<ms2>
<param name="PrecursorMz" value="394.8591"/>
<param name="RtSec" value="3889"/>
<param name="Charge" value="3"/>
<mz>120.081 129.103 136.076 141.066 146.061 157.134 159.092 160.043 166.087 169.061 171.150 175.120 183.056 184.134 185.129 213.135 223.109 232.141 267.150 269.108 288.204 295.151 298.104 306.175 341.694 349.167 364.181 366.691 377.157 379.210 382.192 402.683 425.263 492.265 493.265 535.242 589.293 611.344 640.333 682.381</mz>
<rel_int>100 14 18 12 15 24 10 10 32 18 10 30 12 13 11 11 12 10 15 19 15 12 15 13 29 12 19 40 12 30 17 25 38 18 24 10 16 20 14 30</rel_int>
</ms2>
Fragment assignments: y_1+ +R = 175.120, y_2+ +G = 232.141, y_3+ +F = 379.210, y_9++ = 535.242, immonium F = 120.081
Peptide matches:
1. LQQLPADFGR with a calcium ion in place of two protons (+37.947 Da); the site is not settled | 0.40
Measured neutral mass: 1181.555 Da

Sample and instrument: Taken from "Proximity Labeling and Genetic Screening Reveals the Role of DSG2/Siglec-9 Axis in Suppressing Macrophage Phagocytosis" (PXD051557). The sample was obtained from Homo sapiens. Sample details: strain: A375 melanoma cell line; material: cells; extract: streptavidin enrichment of biotinylated proteins. The digesting enzyme was trypsin. Data were collected with HCD fragmentation on Q Exactive.